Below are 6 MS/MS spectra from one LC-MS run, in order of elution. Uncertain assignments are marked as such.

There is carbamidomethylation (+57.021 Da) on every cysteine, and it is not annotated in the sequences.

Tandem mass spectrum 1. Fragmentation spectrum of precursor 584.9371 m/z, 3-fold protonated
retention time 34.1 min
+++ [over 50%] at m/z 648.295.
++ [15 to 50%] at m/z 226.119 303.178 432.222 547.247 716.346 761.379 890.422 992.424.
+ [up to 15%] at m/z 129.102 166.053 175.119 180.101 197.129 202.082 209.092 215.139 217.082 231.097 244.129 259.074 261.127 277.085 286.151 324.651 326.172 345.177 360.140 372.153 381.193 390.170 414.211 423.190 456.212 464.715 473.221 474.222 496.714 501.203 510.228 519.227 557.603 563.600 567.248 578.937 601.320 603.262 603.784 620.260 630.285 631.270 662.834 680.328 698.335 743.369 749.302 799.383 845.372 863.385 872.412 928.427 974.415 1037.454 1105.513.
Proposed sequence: DKTEELM(+15.99)ELTDEQR
Assignment confidence: very strong, 98%
Competing matches: n/a
Mods: oxidation on M7
Ions assigned: 175.119 -> y1; 197.129 -> int(LT-H2O); 215.139 -> int(LT); 217.082 -> int(TD); 226.119 -> b2-H2O; 231.097 -> int(TE); 244.129 -> b2; 259.074 -> int(M(+15.99)E-H2O); 261.127 -> int(LM(+15.99)); 277.085 -> int(M(+15.99)E); 286.151 -> y2-NH3; 303.178 -> y2; 324.651 -> y5(2+); 345.177 -> b3; 360.140 -> int(TEE); 381.193 -> y6(2+); 390.170 -> int(ELM(+15.99)); 414.211 -> y3-H2O; 423.190 -> b7-H2O(2+); 432.222 -> y3; 456.212 -> b4-H2O; 473.221 -> int(TEEL); 474.222 -> b4; 496.714 -> b8(2+); 510.228 -> y8-H2O(2+); 519.227 -> y8(2+); 547.247 -> y4; 563.600 -> parent-CH4SO(3+); 578.937 -> parent-H2O(3+); 603.262 -> b5; 603.784 -> b10(2+); 630.285 -> y5-H2O; 631.270 -> y5-NH3; 648.295 -> y5; 698.335 -> b6-H2O; 716.346 -> b6; 743.369 -> y6-H2O; 761.379 -> y6; 799.383 -> b7-CH4SO; 845.372 -> b7-H2O; 863.385 -> b7; 872.412 -> y7-H2O; 890.422 -> y7; 928.427 -> b8-CH4SO; 974.415 -> b8-H2O; 992.424 -> b8; 1037.454 -> y8; 1105.513 -> b9

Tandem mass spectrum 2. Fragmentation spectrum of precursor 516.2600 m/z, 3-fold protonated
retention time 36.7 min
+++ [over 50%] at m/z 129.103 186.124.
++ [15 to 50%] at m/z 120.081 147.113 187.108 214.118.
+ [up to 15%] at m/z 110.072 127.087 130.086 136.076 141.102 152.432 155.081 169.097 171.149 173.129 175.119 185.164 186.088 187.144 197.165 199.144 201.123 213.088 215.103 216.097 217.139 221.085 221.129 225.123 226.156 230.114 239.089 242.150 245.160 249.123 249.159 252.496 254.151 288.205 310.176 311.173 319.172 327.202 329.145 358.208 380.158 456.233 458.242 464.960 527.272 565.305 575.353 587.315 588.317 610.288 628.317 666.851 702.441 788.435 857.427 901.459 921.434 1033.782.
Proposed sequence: NVINTFTQTAHSGR with an M+1 precursor
Assignment confidence: weak, 45%
Competing matches: NVIN(+0.98)TFTQTAHSGR - weak, 40%; something else - very weak, 15%
Deamidation and a 13C precursor both add about 1 Da.
Ions assigned for the first candidate: 110.072 -> imm H; 120.081 -> imm F; 175.119 -> y1; 186.124 -> a2; 214.118 -> b2; 216.097 -> int(NT); 221.129 -> int(TF-CO); 230.114 -> int(TQ); 249.123 -> int(TF); 310.176 -> b3-NH3; 319.172 -> y3; 327.202 -> b3; 456.233 -> y4; 527.272 -> y5; 610.288 -> y11(2+); 628.317 -> y6; 857.427 -> y8

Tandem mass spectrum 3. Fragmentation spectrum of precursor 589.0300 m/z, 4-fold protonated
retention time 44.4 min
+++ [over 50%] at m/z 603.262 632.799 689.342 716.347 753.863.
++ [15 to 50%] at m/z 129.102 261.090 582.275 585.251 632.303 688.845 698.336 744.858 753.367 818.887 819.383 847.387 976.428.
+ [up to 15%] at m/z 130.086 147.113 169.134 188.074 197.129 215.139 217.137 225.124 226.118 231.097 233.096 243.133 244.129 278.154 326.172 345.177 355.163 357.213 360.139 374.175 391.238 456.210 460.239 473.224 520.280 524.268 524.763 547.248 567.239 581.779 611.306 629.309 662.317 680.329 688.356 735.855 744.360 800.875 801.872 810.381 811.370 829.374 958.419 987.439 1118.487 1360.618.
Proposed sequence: DKTEELMELTDEQRN(+0.98)ELMK
Assignment confidence: weak, 45%
Competing matches: DKTEELMELTDEQRNELMK with an M+1 precursor - weak, 40%; DKTEELMELTDEQ(+0.98)RNELMK - very weak, 10%
Ions assigned for the first candidate: 129.102 -> y1-H2O; 130.086 -> y1-NH3; 147.113 -> y1; 197.129 -> int(LT-H2O); 215.139 -> int(LT); 225.124 -> int(EL-H2O); 226.118 -> b2-H2O; 231.097 -> int(TE); 233.096 -> int(ME-CO); 243.133 -> int(EL); 244.129 -> b2; 261.090 -> int(ME); 278.154 -> y2; 345.177 -> b3; 360.139 -> int(TEE); 374.175 -> int(ELM); 391.238 -> y3; 456.210 -> b4-H2O; 460.239 -> y7(2+); 473.224 -> int(TEEL); 520.280 -> y4; 524.763 -> y8(2+); 582.275 -> y9(2+); 585.251 -> b5-H2O; 603.262 -> b5; 632.799 -> y10(2+); 680.329 -> y11-H2O(2+); 688.356 -> a6; 689.342 -> y11(2+); 698.336 -> b6-H2O; 716.347 -> b6; 744.858 -> y12-H2O(2+); 753.863 -> y12(2+); 810.381 -> y13-H2O(2+); 819.383 -> y13(2+); 829.374 -> b7-H2O; 847.387 -> b7; 958.419 -> b8-H2O; 976.428 -> b8

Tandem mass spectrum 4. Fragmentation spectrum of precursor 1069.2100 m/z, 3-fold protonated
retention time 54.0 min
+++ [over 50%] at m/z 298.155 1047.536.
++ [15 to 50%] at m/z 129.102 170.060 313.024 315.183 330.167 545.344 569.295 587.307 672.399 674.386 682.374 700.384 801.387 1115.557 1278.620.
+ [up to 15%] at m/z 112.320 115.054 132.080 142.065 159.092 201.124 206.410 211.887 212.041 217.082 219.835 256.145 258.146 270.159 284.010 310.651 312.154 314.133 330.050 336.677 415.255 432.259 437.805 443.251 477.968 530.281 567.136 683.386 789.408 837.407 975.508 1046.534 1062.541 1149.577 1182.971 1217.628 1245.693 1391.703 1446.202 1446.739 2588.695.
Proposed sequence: WKPSEMKLDPFQEVVLESSSVDELREK
Assignment confidence: strong, 90%
Competing matches: n/a
Mods: none
Ions assigned: 129.102 -> y1-H2O; 159.092 -> imm W; 258.146 -> y2-H2O; 298.155 -> b2-NH3; 312.154 -> int(LES-H2O); 314.133 -> int(PSE); 315.183 -> b2; 330.167 -> int(LES); 432.259 -> y3; 545.344 -> y4; 674.386 -> y5; 789.408 -> y6; 975.508 -> y8; 1062.541 -> y9; 1115.557 -> b9; 1149.577 -> y10; 1278.620 -> y11; 1391.703 -> y12; 1446.202 -> y25(2+)

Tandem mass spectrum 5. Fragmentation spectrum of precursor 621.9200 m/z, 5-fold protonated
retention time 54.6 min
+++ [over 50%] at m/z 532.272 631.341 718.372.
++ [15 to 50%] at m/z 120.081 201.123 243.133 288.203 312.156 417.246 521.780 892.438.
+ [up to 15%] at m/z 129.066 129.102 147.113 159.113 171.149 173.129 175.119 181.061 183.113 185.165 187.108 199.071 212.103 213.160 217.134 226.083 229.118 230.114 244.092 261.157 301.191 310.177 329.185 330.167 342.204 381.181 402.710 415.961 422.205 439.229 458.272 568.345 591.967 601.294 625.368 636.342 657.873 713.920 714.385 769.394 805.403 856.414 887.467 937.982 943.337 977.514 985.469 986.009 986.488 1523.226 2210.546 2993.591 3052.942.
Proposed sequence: RWKPSEMKLDPFQEVVLESSSVDELR with an M+1 precursor
Assignment confidence: strong, 90%
Competing matches: n/a
Mods: none
Ions assigned: 120.081 -> imm F; 159.113 -> int(SV-CO); 175.119 -> y1; 185.165 -> int(VL-CO); 187.108 -> int(SV); 201.123 -> int(LD-CO); 213.160 -> int(VL); 229.118 -> int(LD); 243.133 -> int(LE); 288.203 -> y2; 312.156 -> int(LES-H2O); 330.167 -> int(LES); 342.204 -> int(VLE); 417.246 -> y3; 532.272 -> y4; 601.294 -> int(PFQEV); 631.341 -> y5; 718.372 -> y6; 805.403 -> y7; 892.438 -> y8; 986.009 -> b16(2+)

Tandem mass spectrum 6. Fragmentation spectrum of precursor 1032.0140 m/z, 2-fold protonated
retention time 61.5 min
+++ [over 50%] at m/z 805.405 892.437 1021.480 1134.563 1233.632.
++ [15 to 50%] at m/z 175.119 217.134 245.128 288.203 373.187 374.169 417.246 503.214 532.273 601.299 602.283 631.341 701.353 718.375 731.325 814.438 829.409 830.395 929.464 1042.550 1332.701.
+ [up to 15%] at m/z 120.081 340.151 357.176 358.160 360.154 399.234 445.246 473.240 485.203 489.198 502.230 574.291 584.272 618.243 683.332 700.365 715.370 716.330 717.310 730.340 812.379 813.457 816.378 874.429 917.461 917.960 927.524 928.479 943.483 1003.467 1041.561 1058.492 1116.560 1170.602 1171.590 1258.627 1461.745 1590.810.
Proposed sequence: LDPFQ(+0.98)EVVLESSSVDELR
Assignment confidence: very strong, 98%
Competing matches: n/a
Mods: deamidation on Q5
Ions assigned: 120.081 -> imm F; 175.119 -> y1; 217.134 -> int(PF-CO); 245.128 -> int(PF); 288.203 -> y2; 340.151 -> int(Q(+0.98)EV-H2O); 358.160 -> int(Q(+0.98)EV); 360.154 -> int(DPF); 374.169 -> int(PFQ(+0.98)); 399.234 -> y3-H2O; 417.246 -> y3; 445.246 -> a4; 473.240 -> b4; 489.198 -> int(DPFQ(+0.98)); 503.214 -> int(PFQ(+0.98)E); 532.273 -> y4; 574.291 -> a5; 584.272 -> b5-H2O; 602.283 -> b5; 631.341 -> y5; 700.365 -> y6-H2O; 701.353 -> y6-NH3; 718.375 -> y6; 731.325 -> b6; 805.405 -> y7; 812.379 -> b7-H2O; 830.395 -> b7; 874.429 -> y8-H2O; 892.437 -> y8; 917.960 -> y16(2+); 929.464 -> b8; 1003.467 -> y9-H2O; 1021.480 -> y9; 1042.550 -> b9; 1116.560 -> y10-H2O; 1134.563 -> y10; 1171.590 -> b10; 1233.632 -> y11; 1258.627 -> b11; 1332.701 -> y12; 1461.745 -> y13

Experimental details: Material from Homo sapiens was analysed. Cleaved with trypsin. Fragmentation was carried out by HCD.